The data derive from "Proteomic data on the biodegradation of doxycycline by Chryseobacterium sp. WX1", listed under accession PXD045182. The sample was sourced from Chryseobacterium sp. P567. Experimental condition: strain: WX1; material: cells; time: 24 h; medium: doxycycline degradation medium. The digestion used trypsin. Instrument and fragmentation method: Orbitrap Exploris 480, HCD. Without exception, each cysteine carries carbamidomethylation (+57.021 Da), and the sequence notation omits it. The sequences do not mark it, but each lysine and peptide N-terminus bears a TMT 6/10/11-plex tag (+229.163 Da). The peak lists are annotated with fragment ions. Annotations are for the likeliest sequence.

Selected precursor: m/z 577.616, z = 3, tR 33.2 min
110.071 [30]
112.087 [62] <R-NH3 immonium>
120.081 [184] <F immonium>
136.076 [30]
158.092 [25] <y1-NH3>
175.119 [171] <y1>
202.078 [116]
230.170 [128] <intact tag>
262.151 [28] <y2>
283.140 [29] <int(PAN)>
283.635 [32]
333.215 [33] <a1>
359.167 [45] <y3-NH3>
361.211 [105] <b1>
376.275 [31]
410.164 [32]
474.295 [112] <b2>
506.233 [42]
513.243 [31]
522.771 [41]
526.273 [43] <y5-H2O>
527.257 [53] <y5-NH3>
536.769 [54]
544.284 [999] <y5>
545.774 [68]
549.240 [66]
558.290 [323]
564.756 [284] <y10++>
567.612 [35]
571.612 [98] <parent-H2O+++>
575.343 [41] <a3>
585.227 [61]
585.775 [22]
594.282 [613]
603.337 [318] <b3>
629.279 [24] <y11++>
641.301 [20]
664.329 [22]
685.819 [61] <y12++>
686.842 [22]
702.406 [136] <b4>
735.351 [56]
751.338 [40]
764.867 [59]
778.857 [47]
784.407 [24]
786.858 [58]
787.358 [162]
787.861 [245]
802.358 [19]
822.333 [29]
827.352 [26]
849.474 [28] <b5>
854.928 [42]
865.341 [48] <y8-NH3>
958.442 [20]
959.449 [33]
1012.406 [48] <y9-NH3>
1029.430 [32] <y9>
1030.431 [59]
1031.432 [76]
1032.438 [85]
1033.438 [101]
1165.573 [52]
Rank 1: MIEVFSNDPANSR with a sodium ion in place of a proton (+21.982 Da) (unlocalised) - 0.90
Observed mass: 1729.826 Da